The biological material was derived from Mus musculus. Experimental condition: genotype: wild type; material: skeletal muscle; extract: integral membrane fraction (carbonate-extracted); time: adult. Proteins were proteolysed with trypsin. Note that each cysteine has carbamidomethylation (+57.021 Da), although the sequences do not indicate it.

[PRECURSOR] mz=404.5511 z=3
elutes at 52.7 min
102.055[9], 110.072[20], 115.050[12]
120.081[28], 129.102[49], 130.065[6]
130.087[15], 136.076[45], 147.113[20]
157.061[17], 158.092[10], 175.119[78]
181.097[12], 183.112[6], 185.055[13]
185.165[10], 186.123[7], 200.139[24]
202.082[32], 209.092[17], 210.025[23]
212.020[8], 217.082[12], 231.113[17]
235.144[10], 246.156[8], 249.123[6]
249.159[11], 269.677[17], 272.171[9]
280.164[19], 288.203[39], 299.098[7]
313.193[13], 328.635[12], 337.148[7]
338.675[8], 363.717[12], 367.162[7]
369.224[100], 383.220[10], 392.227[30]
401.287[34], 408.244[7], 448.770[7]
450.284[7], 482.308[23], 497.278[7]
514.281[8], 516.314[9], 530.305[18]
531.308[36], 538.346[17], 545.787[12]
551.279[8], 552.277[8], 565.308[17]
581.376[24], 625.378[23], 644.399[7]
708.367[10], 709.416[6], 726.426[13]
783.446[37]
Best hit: SNNLGTSHLLR (prob. 90%)
Molecular formula: C50H86N18O17
Share of listed intensity explained: 36%
Bonds covered: 9 of 10
Neutral mass: 1210.631 Da
What each peak is:
102.055[9] "?", 110.072[20] "H immonium", 115.050[12] "?"
120.081[28] "?", 129.102[49] "?", 130.065[6] "?"
130.087[15] "?", 136.076[45] "?", 147.113[20] "?"
157.061[17] "?", 158.092[10] "y1-NH3", 175.119[78] "y1"
181.097[12] "?", 183.112[6] "?", 185.055[13] "b2-NH3"
185.165[10] "?", 186.123[7] "?", 200.139[24] "?"
202.082[32] "b2", 209.092[17] "?", 210.025[23] "?"
212.020[8] "?", 217.082[12] "?", 231.113[17] "?"
235.144[10] "?", 246.156[8] "?", 249.123[6] "?"
249.159[11] "?", 269.677[17] "y4^2", 272.171[9] "?"
280.164[19] "?", 288.203[39] "y2", 299.098[7] "b3-NH3"
313.193[13] "y5^2", 328.635[12] "?", 337.148[7] "?"
338.675[8] "?", 363.717[12] "y6^2", 367.162[7] "?"
369.224[100] "?", 383.220[10] "y7-H2O^2", 392.227[30] "y7^2"
401.287[34] "y3", 408.244[7] "?", 448.770[7] "y8^2"
450.284[7] "?", 482.308[23] "?", 497.278[7] "y9-NH3^2"
514.281[8] "?", 516.314[9] "?", 530.305[18] "?"
531.308[36] "?", 538.346[17] "y4", 545.787[12] "?"
551.279[8] "?", 552.277[8] "?", 565.308[17] "?"
581.376[24] "?", 625.378[23] "y5", 644.399[7] "?"
708.367[10] "?", 709.416[6] "?", 726.426[13] "y6"
783.446[37] "y7"